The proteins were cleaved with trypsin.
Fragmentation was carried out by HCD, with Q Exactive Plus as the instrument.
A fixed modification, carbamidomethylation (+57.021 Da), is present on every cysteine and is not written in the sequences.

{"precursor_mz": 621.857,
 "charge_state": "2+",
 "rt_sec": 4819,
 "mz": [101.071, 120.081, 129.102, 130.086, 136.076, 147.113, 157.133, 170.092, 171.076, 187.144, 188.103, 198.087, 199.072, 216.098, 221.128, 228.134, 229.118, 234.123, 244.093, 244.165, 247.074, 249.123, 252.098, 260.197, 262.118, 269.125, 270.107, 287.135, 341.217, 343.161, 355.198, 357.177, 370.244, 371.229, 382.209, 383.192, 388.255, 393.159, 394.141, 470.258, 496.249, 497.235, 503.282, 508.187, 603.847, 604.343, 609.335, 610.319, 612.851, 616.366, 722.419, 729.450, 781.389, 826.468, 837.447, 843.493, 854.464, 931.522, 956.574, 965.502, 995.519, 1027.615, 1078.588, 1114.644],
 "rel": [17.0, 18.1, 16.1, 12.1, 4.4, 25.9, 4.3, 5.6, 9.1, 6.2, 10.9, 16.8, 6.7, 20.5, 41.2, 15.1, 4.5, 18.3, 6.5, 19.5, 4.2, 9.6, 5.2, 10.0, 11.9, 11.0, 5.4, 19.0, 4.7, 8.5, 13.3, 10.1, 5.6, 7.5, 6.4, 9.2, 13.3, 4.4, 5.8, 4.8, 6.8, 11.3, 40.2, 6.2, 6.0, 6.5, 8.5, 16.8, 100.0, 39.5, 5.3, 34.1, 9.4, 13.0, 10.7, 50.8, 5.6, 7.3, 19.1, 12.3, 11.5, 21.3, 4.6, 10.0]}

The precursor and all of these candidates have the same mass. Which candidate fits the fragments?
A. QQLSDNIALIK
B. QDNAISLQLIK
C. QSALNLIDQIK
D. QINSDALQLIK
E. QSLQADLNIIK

QSALNLIDQIK, choice C.

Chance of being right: 0.99
Fragment ions:
  147.113 y1
  260.197 y2
  388.255 y3
  503.282 y4
  616.366 y5
  729.450 y6
  843.493 y7
  956.574 y8
  1027.615 y9
  1114.644 y10
  216.098 b2
  287.135 b3
  129.102 y1-H2O
  130.086 y1-NH3
  370.244 y3-H2O
  371.229 y3-NH3
  826.468 y7-NH3
  198.087 b2-H2O
  199.072 b2-NH3
  269.125 b3-H2O
  270.107 b3-NH3
  382.209 b4-H2O
  383.192 b4-NH3
  496.249 b5-H2O
  497.235 b5-NH3
  609.335 b6-H2O
  610.319 b6-NH3
  722.419 b7-H2O
  837.447 b8-H2O
  965.502 b9-H2O
  1078.588 b10-H2O
  101.071 a1
  188.103 a2
  612.851 prec-H2O++
  228.134 LN internal
  229.118 ID internal
  244.093 DQ internal
  341.217 LNL internal
  357.177 IDQ internal
  470.258 LIDQ internal